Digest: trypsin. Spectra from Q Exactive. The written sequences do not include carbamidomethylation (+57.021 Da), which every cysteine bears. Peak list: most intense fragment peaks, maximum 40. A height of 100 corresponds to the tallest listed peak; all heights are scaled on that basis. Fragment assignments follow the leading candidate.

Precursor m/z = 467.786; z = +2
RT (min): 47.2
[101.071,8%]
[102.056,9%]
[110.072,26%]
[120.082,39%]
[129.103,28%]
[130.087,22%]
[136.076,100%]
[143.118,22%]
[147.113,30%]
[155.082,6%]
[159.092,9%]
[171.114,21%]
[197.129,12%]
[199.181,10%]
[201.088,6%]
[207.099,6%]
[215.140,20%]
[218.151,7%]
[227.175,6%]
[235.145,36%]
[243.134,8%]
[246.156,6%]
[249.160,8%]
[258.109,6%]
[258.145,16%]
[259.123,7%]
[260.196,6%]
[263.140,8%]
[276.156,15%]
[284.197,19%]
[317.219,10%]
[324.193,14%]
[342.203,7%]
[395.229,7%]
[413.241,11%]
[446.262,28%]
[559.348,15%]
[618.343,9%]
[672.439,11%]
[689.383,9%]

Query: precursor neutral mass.
The m/z less the proton mass (1.00728), all multiplied by 2, is 933.557 Da.

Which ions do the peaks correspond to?
| m/z | ion |
|---|---|
| 102.056 | imm E |
| 129.103 | y1-H2O |
| 130.087 | y1-NH3 |
| 136.076 | imm Y |
| 143.118 | internal IG-CO |
| 147.113 | y1 |
| 171.114 | internal IG |
| 199.181 | internal II-CO |
| 227.175 | internal II |
| 235.145 | a2 |
| 258.145 | y2-H2O |
| 263.140 | b2 |
| 276.156 | y2 |
| 284.197 | internal IIG |
| 446.262 | y4 |
| 559.348 | y5 |

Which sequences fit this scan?
VYIIGIEK
Assignment confidence: near certain
Probable co-eluting peptide: EIVAVAQATAEGIK, charge 3, m/z 467.27; its peaks: b2 243.134, y2 260.196, y3 317.219, b3 342.203, b4 413.241, y6 618.343, y7 689.383